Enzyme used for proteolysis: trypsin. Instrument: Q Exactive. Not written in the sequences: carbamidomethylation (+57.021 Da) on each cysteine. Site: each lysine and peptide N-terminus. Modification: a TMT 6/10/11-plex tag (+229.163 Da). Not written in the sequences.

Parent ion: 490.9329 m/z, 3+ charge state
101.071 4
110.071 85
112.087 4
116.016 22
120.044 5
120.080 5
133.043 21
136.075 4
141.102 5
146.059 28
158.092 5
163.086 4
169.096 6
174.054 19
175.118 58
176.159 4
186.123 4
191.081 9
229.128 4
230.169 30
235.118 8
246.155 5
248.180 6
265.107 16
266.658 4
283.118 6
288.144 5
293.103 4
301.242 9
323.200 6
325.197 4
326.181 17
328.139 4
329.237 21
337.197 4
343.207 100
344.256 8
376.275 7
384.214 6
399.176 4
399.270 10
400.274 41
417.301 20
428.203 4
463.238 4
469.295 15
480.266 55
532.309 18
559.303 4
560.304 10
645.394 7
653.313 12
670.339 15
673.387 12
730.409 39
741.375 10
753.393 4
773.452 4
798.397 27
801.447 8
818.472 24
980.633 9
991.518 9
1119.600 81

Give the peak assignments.
y1 +R (175.12), y2 +A (246.16), y3 +P (343.21), y4 +H (480.27), y5 +W[+3.9949] (670.34), y6 +A (741.38), y7 +G (798.40), b1 +V (329.24), b2 +A (400.27), b3 +C (560.30), b4 +I (673.39), b5 +G (730.41), b6 +A (801.45), b7 +W[+3.9949] (991.52), y1-NH3 (158.09), y2-NH3 (229.13), y3-H2O (325.20), y3-NH3 (326.18), y4-NH3 (463.24), y5-NH3 (653.31), a1 (301.24), a3 (532.31), a4 (645.39), a6 (773.45), internal PA-CO (141.10), internal PA (169.10), internal HP (235.12), internal W[+3.9949]H (328.14), internal AW[+3.9949]H (399.18), imm H (110.07), imm R-NH3 (112.09), imm C(cam) (133.04), whole tag (230.17)

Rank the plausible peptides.
VACIGAW[+3.9949]HPAR, 0.90

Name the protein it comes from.
60S ribosomal protein L3 (NEMVEDRAFT_v1g237519, A7SU78), residues 252 to 262; the same sequence is also encoded elsewhere (other genes: 1).

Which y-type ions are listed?
y1, y2, y3, y4, y5, y6 and y7.

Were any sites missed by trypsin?
No.